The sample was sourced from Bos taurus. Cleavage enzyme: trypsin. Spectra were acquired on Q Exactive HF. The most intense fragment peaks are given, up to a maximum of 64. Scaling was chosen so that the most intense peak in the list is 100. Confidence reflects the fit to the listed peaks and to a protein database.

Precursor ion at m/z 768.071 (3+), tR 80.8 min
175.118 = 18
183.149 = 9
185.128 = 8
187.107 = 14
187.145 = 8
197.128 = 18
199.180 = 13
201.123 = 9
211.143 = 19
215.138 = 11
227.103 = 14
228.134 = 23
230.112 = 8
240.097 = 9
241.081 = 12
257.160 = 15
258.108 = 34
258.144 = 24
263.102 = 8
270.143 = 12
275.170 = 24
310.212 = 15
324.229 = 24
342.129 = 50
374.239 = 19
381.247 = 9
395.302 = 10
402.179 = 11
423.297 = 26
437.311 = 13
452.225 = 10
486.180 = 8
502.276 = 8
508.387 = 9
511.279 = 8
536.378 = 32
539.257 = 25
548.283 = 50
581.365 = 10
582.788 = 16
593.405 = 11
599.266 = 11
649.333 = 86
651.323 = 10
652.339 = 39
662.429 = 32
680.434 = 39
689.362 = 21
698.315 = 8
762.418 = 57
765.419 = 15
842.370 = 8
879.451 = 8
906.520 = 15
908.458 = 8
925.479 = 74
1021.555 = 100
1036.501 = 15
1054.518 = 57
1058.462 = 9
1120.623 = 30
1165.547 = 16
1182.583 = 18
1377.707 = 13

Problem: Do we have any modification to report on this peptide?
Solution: Yes, the peptide carries propionamide on C17.

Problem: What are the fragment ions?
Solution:
mz,ion
183.149,int. PL-CO
187.145,int. LT-CO
197.128,b2
211.143,int. PL
215.138,int. LT
227.103,int. PE
228.134,int. VQ
230.112,int. QE-CO
240.097,int. QE-H2O
257.160,y2-H2O
258.108,int. QE
258.144,y2-NH3
275.170,y2
310.212,b3
324.229,int. PLI
342.129,int. PED
374.239,y3
395.302,a4
402.179,int. C[Propionamide]VQ
423.297,b4
437.311,int. PLIL
508.387,a5
536.378,b5
548.283,y4
581.365,int. PLILGS
582.788,y9-H2O++
593.405,b6
649.333,y5
662.429,b7-H2O
680.434,b7
762.418,y6
906.520,b9
908.458,y7-NH3
925.479,y7
1021.555,b10
1036.501,y8-H2O
1054.518,y8
1120.623,b11
1165.547,y9-NH3
1182.583,y9
1377.707,b13

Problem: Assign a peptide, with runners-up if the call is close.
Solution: VPLILGSPEDVQEYLTC[Propionamide]VQK (prob. 0.98)

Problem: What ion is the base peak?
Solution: The m/z 1021.555 peak is b10, meaning the first 10 residues (VPLILGSPED), charge 1+.

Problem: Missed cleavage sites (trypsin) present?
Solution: None were missed.

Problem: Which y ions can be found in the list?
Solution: y2, y3, y4, y5, y6, y7, y8 and y9.